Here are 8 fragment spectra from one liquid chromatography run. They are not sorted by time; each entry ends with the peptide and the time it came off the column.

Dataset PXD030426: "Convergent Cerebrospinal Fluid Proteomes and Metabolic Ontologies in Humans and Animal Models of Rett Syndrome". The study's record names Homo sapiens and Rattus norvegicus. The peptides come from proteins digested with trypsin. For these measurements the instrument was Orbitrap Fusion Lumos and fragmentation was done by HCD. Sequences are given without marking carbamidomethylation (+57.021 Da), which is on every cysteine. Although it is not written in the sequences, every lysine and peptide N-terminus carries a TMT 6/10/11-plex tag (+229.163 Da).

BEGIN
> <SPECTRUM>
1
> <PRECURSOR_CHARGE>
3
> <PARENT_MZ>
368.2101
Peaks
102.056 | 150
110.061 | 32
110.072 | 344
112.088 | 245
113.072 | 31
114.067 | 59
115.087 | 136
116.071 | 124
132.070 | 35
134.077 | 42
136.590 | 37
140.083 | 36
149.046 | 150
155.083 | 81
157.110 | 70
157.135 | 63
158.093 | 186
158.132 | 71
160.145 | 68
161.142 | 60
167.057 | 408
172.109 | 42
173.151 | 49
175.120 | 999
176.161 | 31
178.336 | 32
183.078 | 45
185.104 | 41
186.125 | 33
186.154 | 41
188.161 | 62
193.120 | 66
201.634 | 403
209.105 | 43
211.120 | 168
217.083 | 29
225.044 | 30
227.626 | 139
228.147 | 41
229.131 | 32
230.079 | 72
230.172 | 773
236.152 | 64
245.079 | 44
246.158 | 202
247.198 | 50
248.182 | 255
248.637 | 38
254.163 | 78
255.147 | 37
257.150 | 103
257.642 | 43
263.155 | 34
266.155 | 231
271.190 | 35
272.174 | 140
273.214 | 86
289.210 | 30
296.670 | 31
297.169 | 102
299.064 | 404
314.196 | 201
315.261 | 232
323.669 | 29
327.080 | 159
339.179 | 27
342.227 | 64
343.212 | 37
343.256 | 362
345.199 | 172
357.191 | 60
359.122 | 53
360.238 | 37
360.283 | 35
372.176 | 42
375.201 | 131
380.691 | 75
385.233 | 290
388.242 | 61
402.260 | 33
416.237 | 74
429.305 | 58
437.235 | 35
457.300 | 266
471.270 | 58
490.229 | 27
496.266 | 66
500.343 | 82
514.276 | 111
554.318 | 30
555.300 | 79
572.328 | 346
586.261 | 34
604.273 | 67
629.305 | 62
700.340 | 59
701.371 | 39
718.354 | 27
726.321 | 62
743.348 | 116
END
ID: LNDEARR
Reliability: 0.95
Close rivals: nothing close
What each peak is: 102.056 imm(E) | 112.088 imm(R-NH3) | 157.110 y1-H2O | 158.093 y1-NH3 | 175.120 y1 | 193.120 y3-NH3²⁺ | 201.634 y3²⁺ | 230.172 tag ion | 257.150 y4-H2O²⁺ | 257.642 y4-NH3²⁺ | 266.155 y4²⁺ | 314.196 y2-NH3 | 315.261 a1 | 323.669 y5²⁺ | 339.179 internal EAR-H2O | 343.256 b1 | 357.191 internal EAR | 359.122 internal NDE | 372.176 y6-NH3²⁺ | 380.691 y6²⁺ | 385.233 y3-NH3 | 402.260 y3 | 429.305 a2 | 457.300 b2 | 514.276 y4-NH3 | 554.318 b3-H2O | 555.300 b3-NH3 | 572.328 b3 | 629.305 y5-NH3 | 701.371 b4 | 743.348 y6-NH3
Elution time: 21.6 minutes

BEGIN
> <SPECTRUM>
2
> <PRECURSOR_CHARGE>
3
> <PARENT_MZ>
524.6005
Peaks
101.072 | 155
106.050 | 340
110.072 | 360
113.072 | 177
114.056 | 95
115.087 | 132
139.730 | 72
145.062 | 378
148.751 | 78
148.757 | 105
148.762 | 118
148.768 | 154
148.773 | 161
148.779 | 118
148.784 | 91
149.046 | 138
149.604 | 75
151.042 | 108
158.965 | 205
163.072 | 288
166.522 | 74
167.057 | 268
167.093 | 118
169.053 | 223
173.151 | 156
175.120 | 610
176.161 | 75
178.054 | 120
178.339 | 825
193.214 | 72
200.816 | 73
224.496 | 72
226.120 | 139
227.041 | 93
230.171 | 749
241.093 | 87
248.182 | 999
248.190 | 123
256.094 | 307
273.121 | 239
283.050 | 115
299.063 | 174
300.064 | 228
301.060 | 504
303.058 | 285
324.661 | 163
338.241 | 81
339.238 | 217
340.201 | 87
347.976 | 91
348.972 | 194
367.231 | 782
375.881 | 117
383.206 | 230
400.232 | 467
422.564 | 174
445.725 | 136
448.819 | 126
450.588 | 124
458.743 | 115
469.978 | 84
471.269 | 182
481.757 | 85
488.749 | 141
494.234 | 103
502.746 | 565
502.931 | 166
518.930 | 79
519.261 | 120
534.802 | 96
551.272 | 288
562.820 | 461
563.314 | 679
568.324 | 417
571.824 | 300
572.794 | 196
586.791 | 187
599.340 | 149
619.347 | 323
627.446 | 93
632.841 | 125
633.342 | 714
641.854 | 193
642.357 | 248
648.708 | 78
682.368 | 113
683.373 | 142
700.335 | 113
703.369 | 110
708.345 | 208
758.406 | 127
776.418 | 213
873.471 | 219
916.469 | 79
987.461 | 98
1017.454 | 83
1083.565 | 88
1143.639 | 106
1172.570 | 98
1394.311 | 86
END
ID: TRECNNPAPQR
Reliability: 0.95
Close rivals: nothing close
What each peak is: 101.072 imm(Q) | 175.120 y1 | 230.171 tag ion | 383.206 y3-NH3 | 400.232 y3 | 445.725 b5²⁺ | 471.269 y4 | 494.234 b6-NH3²⁺ | 502.746 b6²⁺ | 518.930 parent-NH3³⁺ | 519.261 parent-NH3³⁺ 13C | 551.272 b7²⁺ | 568.324 y5 | 586.791 b8²⁺ | 599.340 b3-NH3 | 682.368 y6 | 987.461 b6-NH3 | 1172.570 b8
Elution time: 16.2 minutes

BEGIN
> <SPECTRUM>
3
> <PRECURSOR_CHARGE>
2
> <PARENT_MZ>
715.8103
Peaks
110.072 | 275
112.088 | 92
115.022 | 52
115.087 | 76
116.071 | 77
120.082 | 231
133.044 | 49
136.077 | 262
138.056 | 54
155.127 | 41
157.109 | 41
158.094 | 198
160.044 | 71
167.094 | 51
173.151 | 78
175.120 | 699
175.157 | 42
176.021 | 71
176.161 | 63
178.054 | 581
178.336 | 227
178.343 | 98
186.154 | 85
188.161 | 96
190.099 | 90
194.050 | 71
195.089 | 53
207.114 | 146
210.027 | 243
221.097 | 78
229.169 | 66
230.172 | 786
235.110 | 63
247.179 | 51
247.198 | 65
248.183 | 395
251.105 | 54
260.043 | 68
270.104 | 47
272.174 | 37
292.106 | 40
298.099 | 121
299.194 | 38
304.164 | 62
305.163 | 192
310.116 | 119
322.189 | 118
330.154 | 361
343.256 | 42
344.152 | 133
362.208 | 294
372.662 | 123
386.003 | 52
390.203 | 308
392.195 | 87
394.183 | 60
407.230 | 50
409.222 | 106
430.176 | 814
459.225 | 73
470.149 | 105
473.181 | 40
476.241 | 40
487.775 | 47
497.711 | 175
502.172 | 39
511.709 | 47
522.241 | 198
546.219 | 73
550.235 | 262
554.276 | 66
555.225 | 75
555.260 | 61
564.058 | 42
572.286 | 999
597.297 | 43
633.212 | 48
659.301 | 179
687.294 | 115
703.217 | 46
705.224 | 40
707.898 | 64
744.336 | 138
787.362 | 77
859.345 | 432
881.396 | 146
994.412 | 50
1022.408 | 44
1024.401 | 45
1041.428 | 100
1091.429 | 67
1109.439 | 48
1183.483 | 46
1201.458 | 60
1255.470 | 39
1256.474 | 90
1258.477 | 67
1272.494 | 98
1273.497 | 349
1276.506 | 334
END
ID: CCHGDYSFR
Reliability: 0.99
Close rivals: nothing close
What each peak is: 110.072 imm(H) | 112.088 imm(R-NH3) | 120.082 imm(F) | 133.044 imm(C(cam)) | 136.077 imm(Y) | 157.109 y1-H2O | 158.094 y1-NH3 | 167.094 internal HG-CO | 175.120 y1 | 195.089 internal HG | 207.114 internal SF-CO | 230.172 tag ion | 235.110 internal SF | 251.105 internal YS | 270.104 internal CH-CO | 298.099 internal CH | 305.163 y2-NH3 | 310.116 internal HGD | 322.189 y2 | 362.208 a1 | 372.662 b4²⁺ | 390.203 b1 | 392.195 y3-NH3 | 409.222 y3 | 430.176 b5²⁺ | 470.149 internal CHGD | 473.181 internal HGDY | 511.709 b6²⁺ | 522.241 a2 | 546.219 b7-H2O²⁺ | 550.235 b2 | 554.276 y4-H2O | 555.225 b7²⁺ | 555.260 y4-NH3 | 572.286 y4 | 659.301 a3 | 687.294 b3 | 744.336 y6 | 859.345 b5 | 881.396 y7 | 994.412 a6 | 1022.408 b6 | 1024.401 y8-NH3 | 1041.428 y8 | 1091.429 b7-H2O | 1109.439 b7
Elution time: 32.3 minutes

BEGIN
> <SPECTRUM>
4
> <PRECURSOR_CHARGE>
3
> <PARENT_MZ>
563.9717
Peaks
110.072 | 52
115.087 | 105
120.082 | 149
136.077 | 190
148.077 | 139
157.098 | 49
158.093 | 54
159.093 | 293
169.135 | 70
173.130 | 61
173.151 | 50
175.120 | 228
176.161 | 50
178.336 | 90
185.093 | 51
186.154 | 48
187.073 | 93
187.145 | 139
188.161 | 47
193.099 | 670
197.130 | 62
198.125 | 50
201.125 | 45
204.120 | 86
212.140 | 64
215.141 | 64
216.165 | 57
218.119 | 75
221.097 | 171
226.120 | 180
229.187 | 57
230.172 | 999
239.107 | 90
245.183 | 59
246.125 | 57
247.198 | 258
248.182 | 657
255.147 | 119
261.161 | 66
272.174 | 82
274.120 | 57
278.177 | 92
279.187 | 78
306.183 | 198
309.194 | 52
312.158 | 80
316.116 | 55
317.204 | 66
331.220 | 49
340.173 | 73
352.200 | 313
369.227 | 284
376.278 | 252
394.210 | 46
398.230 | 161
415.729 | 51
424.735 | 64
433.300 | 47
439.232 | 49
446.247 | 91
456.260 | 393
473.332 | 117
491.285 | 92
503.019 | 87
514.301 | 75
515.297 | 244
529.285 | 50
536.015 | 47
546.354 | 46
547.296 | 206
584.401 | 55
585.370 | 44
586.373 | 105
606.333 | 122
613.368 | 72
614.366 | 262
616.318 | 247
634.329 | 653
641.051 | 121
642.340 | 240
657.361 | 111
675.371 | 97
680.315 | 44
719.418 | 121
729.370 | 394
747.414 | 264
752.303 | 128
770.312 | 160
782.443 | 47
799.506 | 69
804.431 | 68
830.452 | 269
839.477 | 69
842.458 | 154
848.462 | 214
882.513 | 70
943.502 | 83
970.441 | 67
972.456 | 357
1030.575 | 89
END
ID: SETSITLSWSPPR
Reliability: 0.99
Close rivals: nothing close
What each peak is: 158.093 y1-NH3 | 159.093 imm(W) | 175.120 y1 | 230.172 tag ion | 255.147 y2-NH3 | 272.174 y2 | 317.204 b1 | 352.200 y3-NH3 | 369.227 y3 | 439.232 y4-NH3 | 446.247 b2 | 456.260 y4 | 529.285 b3-H2O | 547.296 b3 | 606.333 a4 | 616.318 b4-H2O | 634.329 b4 | 642.340 y5 | 719.418 a5 | 729.370 y6 | 747.414 b5 | 830.452 b6-H2O | 842.458 y7 | 848.462 b6 | 943.502 y8 | 1030.575 b8-H2O
Elution time: 73.0 minutes

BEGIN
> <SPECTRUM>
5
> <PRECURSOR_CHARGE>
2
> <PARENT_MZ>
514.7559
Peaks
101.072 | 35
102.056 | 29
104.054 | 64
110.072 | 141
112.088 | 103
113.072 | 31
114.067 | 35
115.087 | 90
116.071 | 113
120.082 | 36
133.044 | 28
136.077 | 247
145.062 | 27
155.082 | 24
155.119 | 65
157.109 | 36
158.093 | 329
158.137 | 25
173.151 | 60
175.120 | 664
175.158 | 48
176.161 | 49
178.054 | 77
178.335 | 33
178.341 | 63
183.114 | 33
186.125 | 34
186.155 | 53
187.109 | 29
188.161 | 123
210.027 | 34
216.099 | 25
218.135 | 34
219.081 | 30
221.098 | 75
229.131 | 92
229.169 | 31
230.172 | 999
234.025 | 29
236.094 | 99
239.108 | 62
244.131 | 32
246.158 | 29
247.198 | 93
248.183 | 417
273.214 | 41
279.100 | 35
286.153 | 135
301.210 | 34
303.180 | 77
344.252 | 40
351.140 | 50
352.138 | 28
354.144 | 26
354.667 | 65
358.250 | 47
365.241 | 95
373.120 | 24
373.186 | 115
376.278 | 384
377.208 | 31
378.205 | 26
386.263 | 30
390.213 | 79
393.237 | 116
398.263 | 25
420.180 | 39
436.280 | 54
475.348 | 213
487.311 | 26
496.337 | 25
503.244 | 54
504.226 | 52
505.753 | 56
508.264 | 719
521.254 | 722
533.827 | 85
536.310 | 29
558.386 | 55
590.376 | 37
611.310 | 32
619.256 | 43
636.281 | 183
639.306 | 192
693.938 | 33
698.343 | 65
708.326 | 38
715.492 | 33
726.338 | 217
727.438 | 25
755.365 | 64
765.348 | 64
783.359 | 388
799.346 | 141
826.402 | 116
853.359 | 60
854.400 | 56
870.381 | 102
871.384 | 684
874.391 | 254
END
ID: YDMSGAR
Reliability: 0.99
Close rivals: nothing close
What each peak is: 104.054 imm(M) | 112.088 imm(R-NH3) | 136.077 imm(Y) | 145.062 internal SG | 157.109 y1-H2O | 158.093 y1-NH3 | 175.120 y1 | 216.099 internal SGA | 219.081 internal MS | 229.131 y2-NH3 | 230.172 tag ion | 246.158 y2 | 286.153 y3-NH3 | 303.180 y3 | 365.241 a1 | 373.186 y4-NH3 | 390.213 y4 | 393.237 b1 | 503.244 y5-H2O | 504.226 y5-NH3 | 505.753 parent-H2O²⁺ | 508.264 b2 | 521.254 y5 | 611.310 a3 | 619.256 y6-NH3 | 636.281 y6 | 639.306 b3 | 698.343 a4 | 708.326 b4-H2O | 726.338 b4 | 755.365 a5 | 765.348 b5-H2O | 783.359 b5 | 826.402 a6 | 854.400 b6
Elution time: 31.7 minutes

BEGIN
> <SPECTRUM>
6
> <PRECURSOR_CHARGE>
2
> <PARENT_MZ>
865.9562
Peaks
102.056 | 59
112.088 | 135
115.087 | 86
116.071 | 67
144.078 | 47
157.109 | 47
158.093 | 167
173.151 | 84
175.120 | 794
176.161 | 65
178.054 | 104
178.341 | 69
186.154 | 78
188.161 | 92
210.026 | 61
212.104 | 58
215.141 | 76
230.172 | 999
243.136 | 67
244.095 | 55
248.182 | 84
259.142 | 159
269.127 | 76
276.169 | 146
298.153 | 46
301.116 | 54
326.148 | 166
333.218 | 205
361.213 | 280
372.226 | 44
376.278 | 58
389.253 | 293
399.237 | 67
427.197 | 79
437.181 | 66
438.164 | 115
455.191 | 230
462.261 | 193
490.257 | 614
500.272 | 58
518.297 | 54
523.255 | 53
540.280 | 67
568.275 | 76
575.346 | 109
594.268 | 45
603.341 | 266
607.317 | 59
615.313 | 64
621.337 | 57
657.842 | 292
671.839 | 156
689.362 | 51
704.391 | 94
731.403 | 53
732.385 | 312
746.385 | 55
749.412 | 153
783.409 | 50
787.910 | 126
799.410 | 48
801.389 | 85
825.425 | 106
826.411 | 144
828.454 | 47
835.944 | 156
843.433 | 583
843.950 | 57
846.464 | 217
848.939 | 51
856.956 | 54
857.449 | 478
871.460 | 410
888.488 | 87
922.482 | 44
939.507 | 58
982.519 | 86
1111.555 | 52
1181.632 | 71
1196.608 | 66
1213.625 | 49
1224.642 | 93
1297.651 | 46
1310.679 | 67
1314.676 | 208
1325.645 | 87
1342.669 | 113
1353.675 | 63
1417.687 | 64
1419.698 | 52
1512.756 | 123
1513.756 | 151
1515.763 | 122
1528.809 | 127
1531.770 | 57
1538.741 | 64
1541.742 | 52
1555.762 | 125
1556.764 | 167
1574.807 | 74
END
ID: MELERPGGNEITR
Reliability: 0.99
Close rivals: nothing close
What each peak is: 102.056 imm(E) | 112.088 imm(R-NH3) | 157.109 y1-H2O | 158.093 y1-NH3 | 175.120 y1 | 212.104 internal PGG | 215.141 internal IT | 230.172 tag ion | 243.136 internal EL | 244.095 internal NE | 259.142 y2-NH3 | 276.169 y2 | 301.116 internal GNE | 326.148 internal PGGN | 333.218 a1 | 361.213 b1 | 372.226 y3-NH3 | 389.253 y3 | 399.237 internal LER | 455.191 internal PGGNE | 462.261 a2 | 490.257 b2 | 500.272 y9²⁺ | 518.297 y4 | 568.275 internal PGGNEI | 575.346 a3 | 603.341 b3 | 607.317 b9²⁺ | 615.313 y5-NH3 | 621.337 y11²⁺ | 671.839 b10²⁺ | 689.362 y6 | 704.391 a4 | 732.385 b4 | 746.385 y7 | 825.425 y8-H2O | 826.411 y8-NH3 | 843.433 y8 | 856.956 parent-H2O²⁺ | 857.449 parent-NH3²⁺ | 871.460 b5-NH3 | 888.488 b5 | 982.519 y9-NH3 | 1111.555 y10-NH3 | 1196.608 b9-NH3 | 1213.625 b9 | 1224.642 y11-NH3 | 1314.676 a10 | 1325.645 b10-NH3 | 1342.669 b10 | 1353.675 y12-NH3
Elution time: 45.7 minutes

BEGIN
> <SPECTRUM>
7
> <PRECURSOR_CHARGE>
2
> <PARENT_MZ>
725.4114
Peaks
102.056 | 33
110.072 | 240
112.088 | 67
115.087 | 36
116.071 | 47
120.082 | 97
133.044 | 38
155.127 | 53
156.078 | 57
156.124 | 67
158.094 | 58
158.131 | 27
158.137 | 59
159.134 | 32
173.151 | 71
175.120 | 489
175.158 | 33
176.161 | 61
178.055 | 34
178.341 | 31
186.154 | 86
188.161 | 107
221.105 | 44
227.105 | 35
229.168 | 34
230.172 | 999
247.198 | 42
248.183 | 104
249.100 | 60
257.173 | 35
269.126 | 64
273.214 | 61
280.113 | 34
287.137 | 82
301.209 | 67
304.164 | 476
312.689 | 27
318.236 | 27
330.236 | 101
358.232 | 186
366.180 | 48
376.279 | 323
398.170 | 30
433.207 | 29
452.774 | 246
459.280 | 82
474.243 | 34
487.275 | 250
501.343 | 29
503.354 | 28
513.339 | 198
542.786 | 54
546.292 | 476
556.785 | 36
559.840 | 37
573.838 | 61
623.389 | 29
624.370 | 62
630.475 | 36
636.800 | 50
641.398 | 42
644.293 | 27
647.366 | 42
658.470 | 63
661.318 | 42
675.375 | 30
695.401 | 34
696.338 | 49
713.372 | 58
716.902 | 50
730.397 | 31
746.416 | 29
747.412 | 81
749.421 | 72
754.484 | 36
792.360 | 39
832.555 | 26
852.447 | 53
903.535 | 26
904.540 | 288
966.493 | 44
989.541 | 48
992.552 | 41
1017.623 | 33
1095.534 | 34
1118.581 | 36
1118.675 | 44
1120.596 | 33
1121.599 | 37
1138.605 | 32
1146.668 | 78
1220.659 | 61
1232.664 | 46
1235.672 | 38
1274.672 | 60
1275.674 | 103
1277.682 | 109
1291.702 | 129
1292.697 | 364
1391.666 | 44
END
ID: AKMDLEER
Reliability: 0.99
Close rivals: nothing close
What each peak is: 102.056 imm(E) | 112.088 imm(R-NH3) | 158.094 y1-NH3 | 175.120 y1 | 230.172 tag ion | 273.214 a1 | 287.137 y2-NH3 | 301.209 b1 | 304.164 y2 | 433.207 y3 | 452.774 b4²⁺ | 546.292 y4 | 573.838 b6²⁺ | 630.475 a2 | 644.293 y5-NH3 | 658.470 b2 | 661.318 y5 | 716.902 parent-NH3²⁺ | 792.360 y6 | 904.540 b4 | 1017.623 b5 | 1118.675 a6 | 1146.668 b6
Elution time: 40.8 minutes

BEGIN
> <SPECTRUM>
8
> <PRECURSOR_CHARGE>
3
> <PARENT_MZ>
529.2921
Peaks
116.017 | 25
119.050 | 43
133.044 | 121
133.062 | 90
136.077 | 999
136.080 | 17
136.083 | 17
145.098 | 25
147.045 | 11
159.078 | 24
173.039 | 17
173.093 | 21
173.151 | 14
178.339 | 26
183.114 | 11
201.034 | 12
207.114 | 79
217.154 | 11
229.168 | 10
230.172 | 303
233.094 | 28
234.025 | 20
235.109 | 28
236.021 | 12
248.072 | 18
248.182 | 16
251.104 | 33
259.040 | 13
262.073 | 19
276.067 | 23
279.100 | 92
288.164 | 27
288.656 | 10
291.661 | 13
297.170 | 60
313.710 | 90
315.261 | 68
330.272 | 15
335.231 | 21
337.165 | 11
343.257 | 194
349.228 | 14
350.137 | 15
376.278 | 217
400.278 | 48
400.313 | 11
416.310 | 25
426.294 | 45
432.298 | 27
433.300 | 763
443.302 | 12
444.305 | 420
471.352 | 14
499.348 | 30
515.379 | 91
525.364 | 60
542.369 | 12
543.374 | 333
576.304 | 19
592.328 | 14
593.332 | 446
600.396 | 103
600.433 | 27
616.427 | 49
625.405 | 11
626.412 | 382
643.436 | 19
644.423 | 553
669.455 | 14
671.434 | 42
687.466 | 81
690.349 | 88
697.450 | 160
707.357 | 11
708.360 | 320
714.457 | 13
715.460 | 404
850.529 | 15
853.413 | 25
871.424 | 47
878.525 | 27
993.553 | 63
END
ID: LTVTAYDCGK
Reliability: 0.99
Close rivals: nothing close
What each peak is: 133.044 imm(C(cam)) | 136.077 imm(Y) | 145.098 internal TA-CO | 173.093 internal TA | 207.114 internal AY-CO | 217.154 y2²⁺ | 230.172 tag ion | 235.109 internal AY | 248.072 internal DC-CO | 251.104 internal YD-CO | 276.067 internal DC | 279.100 internal YD | 288.656 y3-NH3²⁺ | 297.170 y3²⁺ | 315.261 a1 | 343.257 b1 | 350.137 internal AYD | 376.278 y1 | 416.310 a2 | 426.294 b2-H2O | 433.300 y2 | 444.305 b2 | 515.379 a3 | 525.364 b3-H2O | 543.374 b3 | 576.304 y3-NH3 | 593.332 y3 | 616.427 a4 | 626.412 b4-H2O | 644.423 b4 | 687.466 a5 | 690.349 y4-H2O | 697.450 b5-H2O | 708.360 y4 | 715.460 b5 | 850.529 a6 | 853.413 y5-H2O | 871.424 y5 | 878.525 b6 | 993.553 b7
Elution time: 56.8 minutes